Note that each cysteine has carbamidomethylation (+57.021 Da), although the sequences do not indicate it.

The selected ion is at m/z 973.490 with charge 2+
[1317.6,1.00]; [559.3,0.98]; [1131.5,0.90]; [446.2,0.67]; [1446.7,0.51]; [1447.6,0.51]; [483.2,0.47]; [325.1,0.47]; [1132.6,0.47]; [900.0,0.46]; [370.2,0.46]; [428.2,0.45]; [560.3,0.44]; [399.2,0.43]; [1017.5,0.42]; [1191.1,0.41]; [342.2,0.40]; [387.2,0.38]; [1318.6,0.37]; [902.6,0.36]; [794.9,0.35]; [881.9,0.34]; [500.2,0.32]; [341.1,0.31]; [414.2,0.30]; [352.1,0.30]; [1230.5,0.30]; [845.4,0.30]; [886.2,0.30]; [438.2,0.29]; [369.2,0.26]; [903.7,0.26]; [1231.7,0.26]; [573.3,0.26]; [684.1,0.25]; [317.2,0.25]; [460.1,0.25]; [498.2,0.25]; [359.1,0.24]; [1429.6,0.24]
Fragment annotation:
317.2  y3 +GIK
446.2  y4 +E
559.3  y5 +I
902.6  y8 +TEI
1017.5  y9 +D
1131.5  y10 +N
1230.5  y11 +V
1317.6  y12 +S
1446.7  y13 +E
387.2  b4
500.2  b5 +I
1429.6  y13-17
369.2  b4-18
370.2  b4-17
483.2  b5-17
359.1  a4
560.3  y5 isotope
903.7  y8 isotope
1132.6  y10 isotope
1231.7  y11 isotope
1318.6  y12 isotope
1447.6  y13 isotope
Possible sequences:
  TNGNIESVNDTEIIEGIK (confidence 0.99)
Elemental formula: C81H136N22O33
Theoretical neutral mass: 1944.9640 Da
Matched intensity: 62%
Bond coverage: 10 of 17
Source protein: Threonine synthase (Tery_4348, Q10WN4)
Location: 332-349
Taxon: Trichodesmium erythraeum
Observed mass: 1944.965 Da

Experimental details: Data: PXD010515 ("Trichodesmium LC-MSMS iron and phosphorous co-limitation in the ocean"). Biological source: Trichodesmium erythraeum IMS101. Sample details: strain: IMS101. Enzyme used for proteolysis: trypsin. The experiment used Orbitrap Fusion as its mass spectrometer. The fragment scans are low resolution (about ±0.5 m/z).